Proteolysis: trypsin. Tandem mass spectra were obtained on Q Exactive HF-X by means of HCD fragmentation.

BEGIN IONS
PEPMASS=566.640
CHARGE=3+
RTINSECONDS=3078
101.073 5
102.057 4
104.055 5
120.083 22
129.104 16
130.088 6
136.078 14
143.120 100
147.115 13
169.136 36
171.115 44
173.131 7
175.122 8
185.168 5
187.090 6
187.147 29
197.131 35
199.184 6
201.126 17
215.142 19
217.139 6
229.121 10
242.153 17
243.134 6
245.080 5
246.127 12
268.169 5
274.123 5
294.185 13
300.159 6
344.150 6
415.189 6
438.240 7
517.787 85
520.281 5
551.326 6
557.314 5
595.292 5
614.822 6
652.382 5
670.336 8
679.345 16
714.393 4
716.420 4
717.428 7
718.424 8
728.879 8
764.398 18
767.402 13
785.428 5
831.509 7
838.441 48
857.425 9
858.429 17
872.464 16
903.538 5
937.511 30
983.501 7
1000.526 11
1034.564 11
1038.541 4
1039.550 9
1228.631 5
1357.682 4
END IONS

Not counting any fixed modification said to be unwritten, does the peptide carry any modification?
No, there is none to report.

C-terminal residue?
Lysine, i.e. K.

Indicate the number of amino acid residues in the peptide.
A total of 15 residues.

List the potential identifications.
GIAVEDLQSAYKEFK, almost certain, 99%

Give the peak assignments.
147.115 (y1), 294.185 (y2), 551.326 (y4), 714.393 (y5), 785.428 (y6), 872.464 (y7), 1000.526 (y8), 557.314 (y9(2+)), 1228.631 (y10), 614.822 (y10(2+)), 1357.682 (y11), 679.345 (y11(2+)), 728.879 (y12(2+)), 764.398 (y13(2+)), 171.115 (b2), 242.153 (b3), 129.104 (y1-H2O), 130.088 (y1-NH3), 983.501 (y8-NH3), 670.336 (y11-H2O(2+)), 143.120 (a2), 300.159 (internal-AVE), 344.150 (internal-VED), 415.189 (internal-AVED), 101.073 (Q immonium), 102.057 (E immonium), 120.083 (F immonium), 136.078 (Y immonium)

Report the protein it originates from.
Uncharacterized protein (BTBSAS_30072, A0A1D2K4H5, Brochothrix thermosphacta), residues 34 to 48.

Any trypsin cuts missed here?
The missed-cleavage count is 1, with no cut after K12.

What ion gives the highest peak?
m/z 143.120 is identified as a2, representing the first 2 residues (GI), charge 1+, minus CO.